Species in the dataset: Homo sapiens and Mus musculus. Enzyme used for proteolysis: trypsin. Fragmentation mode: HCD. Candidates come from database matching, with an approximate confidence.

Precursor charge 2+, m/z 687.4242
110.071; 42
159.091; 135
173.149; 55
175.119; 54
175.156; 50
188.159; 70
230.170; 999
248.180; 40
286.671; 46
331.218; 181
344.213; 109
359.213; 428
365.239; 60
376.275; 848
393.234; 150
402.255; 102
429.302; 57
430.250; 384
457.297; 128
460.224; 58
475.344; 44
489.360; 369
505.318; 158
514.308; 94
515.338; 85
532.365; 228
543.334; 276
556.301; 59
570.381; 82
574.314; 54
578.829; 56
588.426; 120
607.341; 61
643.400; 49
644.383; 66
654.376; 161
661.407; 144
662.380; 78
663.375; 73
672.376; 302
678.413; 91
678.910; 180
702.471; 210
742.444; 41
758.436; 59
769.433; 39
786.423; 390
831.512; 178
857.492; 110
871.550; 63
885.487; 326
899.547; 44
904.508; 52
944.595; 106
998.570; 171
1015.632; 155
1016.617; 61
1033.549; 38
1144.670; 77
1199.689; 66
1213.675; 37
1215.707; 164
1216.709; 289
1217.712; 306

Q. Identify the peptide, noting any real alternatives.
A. (+229.16)-EALENVIK(+229.16) [0.99]

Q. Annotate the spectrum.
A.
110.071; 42 [unknown]
159.091; 135 [unknown]
173.149; 55 [unknown]
175.119; 54 [unknown]
175.156; 50 [unknown]
188.159; 70 [unknown]
230.170; 999 [whole tag]
248.180; 40 [unknown]
286.671; 46 [unknown]
331.218; 181 [a1+]
344.213; 109 [unknown]
359.213; 428 [b1+]
365.239; 60 [unknown]
376.275; 848 [y1+]
393.234; 150 [unknown]
402.255; 102 [a2+]
429.302; 57 [unknown]
430.250; 384 [b2+]
457.297; 128 [unknown]
460.224; 58 [unknown]
475.344; 44 [unknown]
489.360; 369 [y2+]
505.318; 158 [unknown]
514.308; 94 [unknown]
515.338; 85 [a3+]
532.365; 228 [unknown]
543.334; 276 [b3+]
556.301; 59 [unknown]
570.381; 82 [unknown]
574.314; 54 [unknown]
578.829; 56 [unknown]
588.426; 120 [y3+]
607.341; 61 [unknown]
643.400; 49 [unknown]
644.383; 66 [a4+]
654.376; 161 [unknown]
661.407; 144 [unknown]
662.380; 78 [unknown]
663.375; 73 [unknown]
672.376; 302 [b4+]
678.413; 91 [parent-H2O++]
678.910; 180 [parent-NH3++]
702.471; 210 [y4+]
742.444; 41 [unknown]
758.436; 59 [unknown]
769.433; 39 [unknown]
786.423; 390 [b5+]
831.512; 178 [y5+]
857.492; 110 [a6+]
871.550; 63 [unknown]
885.487; 326 [b6+]
899.547; 44 [unknown]
904.508; 52 [unknown]
944.595; 106 [y6+]
998.570; 171 [b7+]
1015.632; 155 [y7+]
1016.617; 61 [unknown]
1033.549; 38 [unknown]
1144.670; 77 [unknown]
1199.689; 66 [unknown]
1213.675; 37 [unknown]
1215.707; 164 [unknown]
1216.709; 289 [unknown]
1217.712; 306 [unknown]

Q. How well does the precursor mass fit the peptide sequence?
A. That is an error of +0.5 ppm, since the calculated m/z is 687.4239.

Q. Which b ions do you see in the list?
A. b1, b2, b3, b4, b5, b6 and b7.

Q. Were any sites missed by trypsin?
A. Missed sites: 0.

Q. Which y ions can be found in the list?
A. y1, y2, y3, y4, y5, y6 and y7.